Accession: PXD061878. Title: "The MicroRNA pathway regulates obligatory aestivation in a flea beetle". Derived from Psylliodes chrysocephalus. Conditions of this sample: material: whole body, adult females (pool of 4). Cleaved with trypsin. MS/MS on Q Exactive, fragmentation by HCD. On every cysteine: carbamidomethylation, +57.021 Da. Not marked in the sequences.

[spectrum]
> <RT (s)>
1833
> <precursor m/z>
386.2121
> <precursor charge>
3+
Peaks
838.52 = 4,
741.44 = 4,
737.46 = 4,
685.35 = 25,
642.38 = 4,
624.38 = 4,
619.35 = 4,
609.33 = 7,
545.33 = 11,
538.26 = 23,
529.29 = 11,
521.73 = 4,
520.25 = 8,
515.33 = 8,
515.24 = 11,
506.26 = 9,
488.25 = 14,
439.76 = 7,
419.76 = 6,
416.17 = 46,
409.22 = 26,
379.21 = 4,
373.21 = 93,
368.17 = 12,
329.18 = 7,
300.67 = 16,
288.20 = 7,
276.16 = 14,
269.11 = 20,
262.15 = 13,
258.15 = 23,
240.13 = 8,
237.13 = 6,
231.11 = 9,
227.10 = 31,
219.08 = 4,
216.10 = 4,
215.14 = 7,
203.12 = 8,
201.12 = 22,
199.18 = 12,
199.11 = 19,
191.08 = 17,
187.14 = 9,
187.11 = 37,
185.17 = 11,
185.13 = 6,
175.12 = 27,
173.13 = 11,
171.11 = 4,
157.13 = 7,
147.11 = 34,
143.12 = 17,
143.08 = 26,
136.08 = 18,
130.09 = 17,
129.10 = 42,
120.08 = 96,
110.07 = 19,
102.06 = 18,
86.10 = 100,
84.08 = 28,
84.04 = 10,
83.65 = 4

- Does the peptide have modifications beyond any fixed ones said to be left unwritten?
  No.

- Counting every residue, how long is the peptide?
  Residues: 10.

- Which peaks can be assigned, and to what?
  {"y1 +K": 147.11, "y2 +E": 276.16, "y3 +P": 373.21, "y3^2": 187.11, "y5 +GV": 529.29, "y6 +L": 642.38, "y7 +V": 741.44, "y8^2 +H": 439.76, "b3 +FMH": 416.17, "b4 +V": 515.24, "b6 +LG": 685.35, "y1-H2O": 129.10, "y1-NH3": 130.09, "y2-H2O": 258.15, "y6-H2O": 624.38, "int LG-CO": 143.12, "int LG": 171.11, "int PE-CO": 199.11, "int PE": 227.10, "int HV": 237.13, "int MH": 269.11, "int MHV": 368.17, "immonium E-H2O": 84.04, "immonium K-NH3": 84.08, "immonium L/I": 86.10, "immonium E": 102.06, "immonium H": 110.07, "immonium F": 120.08}

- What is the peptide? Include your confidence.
    FMHVLGVPEK	secure, 99%

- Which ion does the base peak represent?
  m/z 86.10: immonium L/I, the immonium ion of leucine or isoleucine.

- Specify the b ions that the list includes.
  b3, b4 and b6.

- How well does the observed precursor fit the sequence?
  Theory gives m/z 386.2110; the error is then +3.0 ppm.